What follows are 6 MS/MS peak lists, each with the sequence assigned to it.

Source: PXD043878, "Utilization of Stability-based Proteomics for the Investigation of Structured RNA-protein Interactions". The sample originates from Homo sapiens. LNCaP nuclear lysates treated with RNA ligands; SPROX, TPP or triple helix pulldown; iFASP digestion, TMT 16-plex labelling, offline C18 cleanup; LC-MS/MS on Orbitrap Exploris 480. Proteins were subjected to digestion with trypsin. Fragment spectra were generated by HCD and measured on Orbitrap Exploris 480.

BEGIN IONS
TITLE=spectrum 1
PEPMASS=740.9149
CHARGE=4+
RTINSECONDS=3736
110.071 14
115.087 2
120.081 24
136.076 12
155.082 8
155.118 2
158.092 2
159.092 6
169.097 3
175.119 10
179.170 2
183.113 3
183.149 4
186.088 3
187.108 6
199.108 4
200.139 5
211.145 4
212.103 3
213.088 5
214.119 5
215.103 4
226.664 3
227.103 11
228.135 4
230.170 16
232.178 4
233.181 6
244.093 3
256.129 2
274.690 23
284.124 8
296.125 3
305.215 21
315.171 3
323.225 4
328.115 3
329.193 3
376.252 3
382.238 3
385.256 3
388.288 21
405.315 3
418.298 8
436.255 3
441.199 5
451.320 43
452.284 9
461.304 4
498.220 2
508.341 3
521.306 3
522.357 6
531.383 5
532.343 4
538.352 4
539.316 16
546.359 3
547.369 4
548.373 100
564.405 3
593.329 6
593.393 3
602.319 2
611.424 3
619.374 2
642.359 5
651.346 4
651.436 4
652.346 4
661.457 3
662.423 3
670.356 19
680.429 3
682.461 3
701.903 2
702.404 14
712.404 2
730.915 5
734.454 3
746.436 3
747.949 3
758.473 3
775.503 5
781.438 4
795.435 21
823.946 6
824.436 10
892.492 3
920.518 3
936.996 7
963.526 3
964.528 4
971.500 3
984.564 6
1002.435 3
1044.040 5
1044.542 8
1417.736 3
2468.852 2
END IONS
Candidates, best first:
- (tmtpro)-FSMPGFK(tmtpro)GEGPEVDVNLPK(tmtpro) 99%
Protein: Neuroblast differentiation-associated protein AHNAK (AHNAK, Q09666); Species: Homo sapiens; Observed mass: 2959.630 Da
Assigned peaks: imm. F at 120.081, int. PG at 155.082, int. LP-CO at 183.149, int. VD-CO at 187.108, int. PE-CO at 199.108, int. NL-CO at 200.139, int. LP at 211.145, int. VN at 214.119, int. VD at 215.103, int. PE at 227.103, int. NL at 228.135, int. GEG at 244.093, y2^2 at 274.690, int. EGP at 284.124, whole tag at 305.215, int. PEVD at 441.199, y1 at 451.320, b1 at 452.284, b2-H2O at 521.306, b2 at 539.316, y2 at 548.373, int. K(tmtpro)GE at 619.374, a3 at 642.359, b3-H2O at 652.346, y3 at 661.457, b3 at 670.356, b7^2 at 702.404, b8^2 at 730.915, int. PGFK(tmtpro) at 734.454, y4-NH3 at 758.473, y4 at 775.503, b9^2 at 795.435, b10^2 at 823.946, b5 at 824.436, int. PGFK(tmtpro)GE at 920.518, b12^2 at 936.996, b6 at 971.500, b14^2 at 1044.040, b14^2 isotope at 1044.542

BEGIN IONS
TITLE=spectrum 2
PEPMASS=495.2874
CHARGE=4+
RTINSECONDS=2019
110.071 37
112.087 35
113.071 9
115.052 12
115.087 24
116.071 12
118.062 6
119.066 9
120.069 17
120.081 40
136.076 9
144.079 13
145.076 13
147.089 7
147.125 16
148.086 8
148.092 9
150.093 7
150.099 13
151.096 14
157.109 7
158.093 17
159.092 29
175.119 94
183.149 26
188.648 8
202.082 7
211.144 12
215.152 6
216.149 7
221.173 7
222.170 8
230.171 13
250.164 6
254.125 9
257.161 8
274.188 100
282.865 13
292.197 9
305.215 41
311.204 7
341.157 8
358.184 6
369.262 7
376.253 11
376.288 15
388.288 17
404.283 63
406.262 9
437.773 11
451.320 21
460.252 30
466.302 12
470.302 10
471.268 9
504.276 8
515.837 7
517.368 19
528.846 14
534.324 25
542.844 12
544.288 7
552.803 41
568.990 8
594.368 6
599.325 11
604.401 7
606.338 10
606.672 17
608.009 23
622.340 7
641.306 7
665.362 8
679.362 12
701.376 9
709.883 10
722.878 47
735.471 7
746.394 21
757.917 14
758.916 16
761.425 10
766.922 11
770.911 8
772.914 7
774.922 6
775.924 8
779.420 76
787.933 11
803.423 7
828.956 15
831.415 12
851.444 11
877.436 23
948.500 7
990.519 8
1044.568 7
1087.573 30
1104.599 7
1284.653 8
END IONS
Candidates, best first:
- (tmtpro)-VLSNRPIMFRGEVR 99%
Protein: Ras GTPase-activating protein-binding protein 1 (G3BP1, Q13283); Location: 394-407; Species: Homo sapiens; Observed mass: 1977.120 Da
Assigned peaks: imm. R-NH3 at 112.087, imm. F at 120.081, y1-H2O at 157.109, y1-NH3 at 158.093, y1 at 175.119, int. PI-CO at 183.149, int. SN at 202.082, int. PI at 211.144, y2-NH3 at 257.161, y2 at 274.188, whole tag at 305.215, int. SNR at 358.184, a1 at 376.288, b1 at 404.283, b5^2 at 437.773, y4 at 460.252, int. LSNR at 471.268, y8^2 at 504.276, b2 at 517.368, b7^2 at 542.844, y9-NH3^2 at 544.288, y9^2 at 552.803, b12^3 at 568.990, y5-NH3 at 599.325, b3 at 604.401, y10-NH3^2 at 622.340, y11-NH3^2 at 679.362, y12-NH3^2 at 722.878, y6-NH3 at 746.394, y13-NH3^2 at 779.420, y13^2 at 787.933, y7-NH3 at 877.436, y8-NH3 at 990.519, y9-NH3 at 1087.573, y9 at 1104.599

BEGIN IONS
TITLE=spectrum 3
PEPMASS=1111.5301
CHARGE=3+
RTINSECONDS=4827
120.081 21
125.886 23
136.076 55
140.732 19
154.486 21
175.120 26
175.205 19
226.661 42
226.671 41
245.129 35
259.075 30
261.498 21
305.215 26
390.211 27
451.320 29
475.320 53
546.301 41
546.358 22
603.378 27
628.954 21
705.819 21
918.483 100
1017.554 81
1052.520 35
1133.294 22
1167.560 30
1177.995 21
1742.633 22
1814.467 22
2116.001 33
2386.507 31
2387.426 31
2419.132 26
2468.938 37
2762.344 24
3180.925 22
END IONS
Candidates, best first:
- (tmtpro)-AVAGEADVPFYYASGSEFDEMFVGVGASR 90%
Protein: ATP-dependent zinc metalloprotease YME1L1 (YME1L1, Q96TA2); Location: 391-419; Species: Homo sapiens; Observed mass: 3331.568 Da
Assigned peaks: imm. F at 120.081, imm. Y at 136.076, y1 at 175.120, y2-NH3 at 245.129, whole tag at 305.215, y4 at 390.211, b2 at 475.320, y6 at 546.301, b3 at 546.358, b4 at 603.378, b7 at 918.483, b8 at 1017.554, y10 at 1052.520, y11 at 1167.560

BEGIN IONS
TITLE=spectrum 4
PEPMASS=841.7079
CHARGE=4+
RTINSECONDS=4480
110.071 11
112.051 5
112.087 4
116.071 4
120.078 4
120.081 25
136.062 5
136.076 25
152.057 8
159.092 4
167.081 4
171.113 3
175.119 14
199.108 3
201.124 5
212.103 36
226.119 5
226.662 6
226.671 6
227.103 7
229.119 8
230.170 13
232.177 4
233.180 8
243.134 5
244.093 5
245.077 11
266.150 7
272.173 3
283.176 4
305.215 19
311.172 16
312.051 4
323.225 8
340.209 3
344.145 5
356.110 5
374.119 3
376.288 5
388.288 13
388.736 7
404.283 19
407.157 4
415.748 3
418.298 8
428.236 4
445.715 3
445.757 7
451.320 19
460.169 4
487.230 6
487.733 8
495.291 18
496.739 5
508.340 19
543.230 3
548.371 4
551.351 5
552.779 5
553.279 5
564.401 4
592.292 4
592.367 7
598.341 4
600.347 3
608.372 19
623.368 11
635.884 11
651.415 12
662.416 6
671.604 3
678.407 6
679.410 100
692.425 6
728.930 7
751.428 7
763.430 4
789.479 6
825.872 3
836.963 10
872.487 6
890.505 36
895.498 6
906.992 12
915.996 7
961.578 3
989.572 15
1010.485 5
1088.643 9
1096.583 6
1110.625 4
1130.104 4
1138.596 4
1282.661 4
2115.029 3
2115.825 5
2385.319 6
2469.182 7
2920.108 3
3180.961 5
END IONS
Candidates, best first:
- (tmtpro)-VFGAPNVVEDEIDQYLSK(tmtpro)QDGK(tmtpro) 99%
Protein: Nuclear protein localization protein 4 homolog (NPLOC4, Q8TAT6); Location: 99-120; Species: Homo sapiens; Observed mass: 3362.802 Da
Assigned peaks: imm. F at 120.081, imm. Y at 136.076, int. LS at 201.124, int. PN at 212.103, int. GAP at 226.119, int. VE at 229.119, int. EI at 243.134, int. DQ at 244.093, int. ED at 245.077, whole tag at 305.215, int. PNV at 311.172, int. VED at 344.145, int. EDE-H2O at 356.110, int. EDE at 374.119, a1 at 376.288, b1 at 404.283, int. DQY at 407.157, y1 at 451.320, y2 at 508.340, b2 at 551.351, y5^2 at 592.367, b3 at 608.372, y3 at 623.368, y6^2 at 635.884, a4 at 651.415, b4 at 679.410, y7^2 at 692.425, y4 at 751.428, int. SK(tmtpro)QD at 763.430, b6-H2O at 872.487, b6 at 890.505, y10^2 at 895.498, a7 at 961.578, b7 at 989.572, b8 at 1088.643, y14^2 at 1138.596

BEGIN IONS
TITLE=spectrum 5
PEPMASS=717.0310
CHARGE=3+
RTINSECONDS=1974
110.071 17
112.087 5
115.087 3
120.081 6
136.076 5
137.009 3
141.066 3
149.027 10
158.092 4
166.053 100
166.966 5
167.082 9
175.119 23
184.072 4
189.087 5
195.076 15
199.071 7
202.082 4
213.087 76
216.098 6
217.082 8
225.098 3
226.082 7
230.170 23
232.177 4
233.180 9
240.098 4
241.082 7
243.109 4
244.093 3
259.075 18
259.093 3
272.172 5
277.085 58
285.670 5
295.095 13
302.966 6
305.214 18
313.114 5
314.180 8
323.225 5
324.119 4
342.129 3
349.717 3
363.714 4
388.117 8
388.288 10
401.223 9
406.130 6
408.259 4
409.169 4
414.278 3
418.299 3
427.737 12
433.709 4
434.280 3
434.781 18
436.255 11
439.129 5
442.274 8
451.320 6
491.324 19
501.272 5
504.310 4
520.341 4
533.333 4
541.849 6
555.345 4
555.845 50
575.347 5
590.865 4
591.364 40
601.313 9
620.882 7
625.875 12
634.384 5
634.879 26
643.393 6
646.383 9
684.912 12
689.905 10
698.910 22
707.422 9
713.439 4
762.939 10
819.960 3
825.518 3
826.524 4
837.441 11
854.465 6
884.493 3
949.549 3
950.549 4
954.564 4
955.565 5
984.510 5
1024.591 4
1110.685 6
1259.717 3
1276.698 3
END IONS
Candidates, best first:
- (tmtpro)-MK(tmtpro)LEASQQNSEEM(ox) 99%
Protein: B-cell CLL/lymphoma 7 protein family member A (BCL7A, Q4VC05); Location: 198-210; Species: Homo sapiens; Observed mass: 2148.071 Da
Assigned peaks: y1 at 166.053, int. NS-H2O at 184.072, int. SE-CO at 189.087, int. SE-H2O at 199.071, int. NS at 202.082, int. SQ at 216.098, int. SE at 217.082, int. EE-H2O at 241.082, int. QN at 243.109, int. EE at 259.093, y2-H2O at 277.085, y2 at 295.095, whole tag at 305.214, y3-H2O at 406.130, a1 at 408.259, b2^2 at 434.781, b1 at 436.255, b3^2 at 491.324, b4^2 at 555.845, b5^2 at 591.364, b6-H2O^2 at 625.875, b6^2 at 634.879, b7-H2O^2 at 689.905, b7^2 at 698.910, b8^2 at 762.939, b9^2 at 819.960, b10-H2O^2 at 854.465, b4 at 1110.685

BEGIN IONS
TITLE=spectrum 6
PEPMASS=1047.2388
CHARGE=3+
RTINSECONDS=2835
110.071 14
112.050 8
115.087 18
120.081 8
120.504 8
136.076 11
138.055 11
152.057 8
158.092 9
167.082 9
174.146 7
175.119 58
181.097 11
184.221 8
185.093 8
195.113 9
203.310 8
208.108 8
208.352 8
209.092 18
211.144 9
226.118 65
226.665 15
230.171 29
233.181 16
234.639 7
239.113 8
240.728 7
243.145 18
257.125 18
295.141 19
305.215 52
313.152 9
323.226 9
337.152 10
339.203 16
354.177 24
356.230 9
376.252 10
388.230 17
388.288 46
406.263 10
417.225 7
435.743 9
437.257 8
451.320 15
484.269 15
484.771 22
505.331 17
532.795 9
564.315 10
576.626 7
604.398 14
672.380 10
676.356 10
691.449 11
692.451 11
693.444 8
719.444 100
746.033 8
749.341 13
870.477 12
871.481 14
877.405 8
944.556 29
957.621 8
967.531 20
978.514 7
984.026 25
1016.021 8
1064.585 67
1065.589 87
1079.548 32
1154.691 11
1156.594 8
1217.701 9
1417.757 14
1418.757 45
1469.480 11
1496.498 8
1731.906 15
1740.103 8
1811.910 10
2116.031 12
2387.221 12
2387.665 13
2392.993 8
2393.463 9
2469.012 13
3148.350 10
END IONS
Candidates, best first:
- (ac)-MLK(tmtpro)PQPLQQPSQPQQPPPTQQAVAR 90%
Protein: Ataxin-2-like protein (ATXN2L, Q8WWM7); Location: 1-25; Species: Homo sapiens; Observed mass: 3138.695 Da
Assigned peaks: y1-NH3 at 158.092, y1 at 175.119, int. QPS-H2O at 295.141, whole tag at 305.215, int. QPS at 313.152, int. QPL at 339.203, int. QQP at 354.177, y8^2 at 435.743, y9^2 at 484.269, y10^2 at 532.795, int. PQPLQ at 564.315, y6 at 672.380, a3 at 691.449, b3 at 719.444, y8 at 870.477, b5 at 944.556, y9 at 967.531, y10 at 1064.585, y10 isotope at 1065.589, b7 at 1154.691, y13 at 1417.757